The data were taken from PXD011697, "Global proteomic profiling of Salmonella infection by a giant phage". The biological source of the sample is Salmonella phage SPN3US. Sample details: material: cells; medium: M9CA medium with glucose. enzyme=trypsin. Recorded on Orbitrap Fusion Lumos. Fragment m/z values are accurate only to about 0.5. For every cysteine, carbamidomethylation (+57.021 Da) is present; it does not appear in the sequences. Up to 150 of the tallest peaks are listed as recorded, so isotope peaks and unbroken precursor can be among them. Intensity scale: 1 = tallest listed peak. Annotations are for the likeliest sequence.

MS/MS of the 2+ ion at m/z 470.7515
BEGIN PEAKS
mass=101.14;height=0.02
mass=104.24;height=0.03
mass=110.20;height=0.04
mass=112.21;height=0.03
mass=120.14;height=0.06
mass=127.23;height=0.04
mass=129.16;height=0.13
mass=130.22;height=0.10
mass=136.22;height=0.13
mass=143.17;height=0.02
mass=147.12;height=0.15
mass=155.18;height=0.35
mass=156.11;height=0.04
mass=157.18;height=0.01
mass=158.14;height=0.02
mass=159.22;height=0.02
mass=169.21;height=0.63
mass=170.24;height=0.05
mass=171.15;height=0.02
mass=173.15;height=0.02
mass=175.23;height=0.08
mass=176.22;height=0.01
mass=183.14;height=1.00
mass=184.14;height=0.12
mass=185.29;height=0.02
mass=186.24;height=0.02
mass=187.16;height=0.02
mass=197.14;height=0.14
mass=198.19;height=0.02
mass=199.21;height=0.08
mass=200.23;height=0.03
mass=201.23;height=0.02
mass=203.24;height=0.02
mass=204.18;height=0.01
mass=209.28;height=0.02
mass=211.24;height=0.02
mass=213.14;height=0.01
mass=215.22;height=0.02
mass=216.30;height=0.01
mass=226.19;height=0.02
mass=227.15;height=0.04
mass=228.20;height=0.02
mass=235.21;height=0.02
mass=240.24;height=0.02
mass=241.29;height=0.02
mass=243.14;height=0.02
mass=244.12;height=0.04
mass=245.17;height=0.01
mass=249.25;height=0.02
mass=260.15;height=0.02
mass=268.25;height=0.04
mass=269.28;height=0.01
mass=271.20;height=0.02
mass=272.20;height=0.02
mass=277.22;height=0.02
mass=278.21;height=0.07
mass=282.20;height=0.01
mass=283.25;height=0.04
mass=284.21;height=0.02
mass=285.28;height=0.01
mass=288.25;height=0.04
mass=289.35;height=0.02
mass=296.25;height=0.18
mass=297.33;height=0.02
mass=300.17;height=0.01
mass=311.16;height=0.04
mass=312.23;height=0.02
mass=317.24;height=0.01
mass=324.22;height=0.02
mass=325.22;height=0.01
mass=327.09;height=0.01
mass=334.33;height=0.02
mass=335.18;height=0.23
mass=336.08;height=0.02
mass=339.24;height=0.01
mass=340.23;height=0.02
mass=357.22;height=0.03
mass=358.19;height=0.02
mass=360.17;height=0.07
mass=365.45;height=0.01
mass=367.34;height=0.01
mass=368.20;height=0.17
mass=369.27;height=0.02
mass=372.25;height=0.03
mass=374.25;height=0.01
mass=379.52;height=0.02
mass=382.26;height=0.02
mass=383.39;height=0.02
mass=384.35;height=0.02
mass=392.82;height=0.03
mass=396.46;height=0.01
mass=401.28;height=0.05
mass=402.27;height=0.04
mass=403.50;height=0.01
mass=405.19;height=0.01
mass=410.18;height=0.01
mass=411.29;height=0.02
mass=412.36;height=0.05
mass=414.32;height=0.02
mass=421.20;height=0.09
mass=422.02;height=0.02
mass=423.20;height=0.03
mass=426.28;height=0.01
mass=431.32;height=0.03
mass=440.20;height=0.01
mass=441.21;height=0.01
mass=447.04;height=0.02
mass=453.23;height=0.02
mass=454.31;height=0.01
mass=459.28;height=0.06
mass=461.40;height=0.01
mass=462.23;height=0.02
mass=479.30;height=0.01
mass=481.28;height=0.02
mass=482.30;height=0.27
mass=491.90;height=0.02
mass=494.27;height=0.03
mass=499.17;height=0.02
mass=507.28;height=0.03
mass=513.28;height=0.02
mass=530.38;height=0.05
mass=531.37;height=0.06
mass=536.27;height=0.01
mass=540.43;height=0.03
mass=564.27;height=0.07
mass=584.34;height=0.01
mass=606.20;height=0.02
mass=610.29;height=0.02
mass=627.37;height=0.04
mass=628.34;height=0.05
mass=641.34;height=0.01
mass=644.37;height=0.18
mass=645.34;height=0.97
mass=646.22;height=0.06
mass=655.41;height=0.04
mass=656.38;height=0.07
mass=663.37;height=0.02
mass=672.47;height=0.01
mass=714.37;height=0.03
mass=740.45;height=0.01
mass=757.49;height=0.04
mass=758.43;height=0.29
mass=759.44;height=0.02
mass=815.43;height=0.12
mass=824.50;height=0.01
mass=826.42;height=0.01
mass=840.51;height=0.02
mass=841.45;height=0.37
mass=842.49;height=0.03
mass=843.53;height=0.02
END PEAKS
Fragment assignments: 147.12 is y1; 335.18 is y3; 482.30 is y4; 645.34 is y5; 758.43 is y6; 815.43 is y7; 183.14 is b2; 296.25 is b3; 459.28 is b4; 129.16 is y1-18; 260.15 is y2-18; 628.34 is y5-17; 155.18 is a2; 268.25 is a3; 431.32 is a4; 120.14 is F immonium; 136.22 is Y immonium; 646.22 is y5 13C; 759.44 is y6 13C
Suggested sequence: (+26)-VGIYFGMK
How sure: 70%
Alternative assignments: other, 30%